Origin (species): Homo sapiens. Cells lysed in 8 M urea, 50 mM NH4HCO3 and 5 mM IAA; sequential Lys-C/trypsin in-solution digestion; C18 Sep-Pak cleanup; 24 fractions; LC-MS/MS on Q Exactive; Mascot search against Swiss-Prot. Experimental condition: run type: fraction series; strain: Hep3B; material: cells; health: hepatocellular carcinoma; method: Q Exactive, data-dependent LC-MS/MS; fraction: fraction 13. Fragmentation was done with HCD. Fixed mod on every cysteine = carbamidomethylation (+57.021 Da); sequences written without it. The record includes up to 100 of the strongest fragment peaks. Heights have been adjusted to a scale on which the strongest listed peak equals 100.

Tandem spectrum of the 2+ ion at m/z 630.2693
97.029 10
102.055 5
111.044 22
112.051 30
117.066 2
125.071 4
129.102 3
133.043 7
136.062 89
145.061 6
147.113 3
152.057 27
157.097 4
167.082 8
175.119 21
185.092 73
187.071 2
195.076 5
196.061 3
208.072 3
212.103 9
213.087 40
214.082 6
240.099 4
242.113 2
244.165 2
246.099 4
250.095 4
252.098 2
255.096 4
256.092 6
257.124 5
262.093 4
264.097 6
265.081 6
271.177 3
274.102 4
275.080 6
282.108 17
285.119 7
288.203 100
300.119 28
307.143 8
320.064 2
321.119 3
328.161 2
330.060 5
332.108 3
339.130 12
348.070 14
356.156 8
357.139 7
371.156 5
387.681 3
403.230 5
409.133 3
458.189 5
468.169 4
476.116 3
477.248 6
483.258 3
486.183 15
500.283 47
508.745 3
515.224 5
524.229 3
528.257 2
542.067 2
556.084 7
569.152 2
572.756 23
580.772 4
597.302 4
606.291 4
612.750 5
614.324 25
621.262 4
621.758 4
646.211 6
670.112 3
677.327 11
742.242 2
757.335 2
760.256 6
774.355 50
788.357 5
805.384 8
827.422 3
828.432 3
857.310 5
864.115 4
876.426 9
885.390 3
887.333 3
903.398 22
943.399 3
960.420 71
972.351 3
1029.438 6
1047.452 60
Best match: DPSGECNPDLR
How sure: secure, 99%
Modifications: only the fixed ones
Chemical formula: C49H78N16O21S
Calculated monoisotopic mass: 1258.5248 Da
Error: -0.6 ppm
Share of listed intensity explained: 65%
Order taken from the database: none
Peaks accounted for: 102.055 = imm. E, 117.066 = SG-28 internal, 133.043 = imm. C(cam), 145.061 = SG internal, 175.119 = y1, 185.092 = a2, 187.071 = GE internal, 195.076 = b2-18, 212.103 = NP internal, 213.087 = b2, 242.113 = PSG internal, 256.092 = SGE-18 internal, 271.177 = y2-17, 274.102 = SGE internal, 275.080 = CN internal, 282.108 = b3-18, 288.203 = y2, 300.119 = b3, 339.130 = b4-18, 357.139 = b4, 371.156 = PSGE internal, 387.681 = y6(2+), 403.230 = y3, 458.189 = a5, 468.169 = b5-18, 483.258 = y4-17, 486.183 = b5, 500.283 = y4, 515.224 = y9-18(2+), 524.229 = y9(2+), 572.756 = y10(2+), 597.302 = y5-17, 614.324 = y5, 621.262 = parent-18(2+), 621.758 = parent-17(2+), 646.211 = b6, 742.242 = b7-18, 757.335 = y6-17, 760.256 = b7, 774.355 = y6, 857.310 = b8, 885.390 = y7-18, 903.398 = y7, 943.399 = y8-17, 960.420 = y8, 1029.438 = y9-18, 1047.452 = y9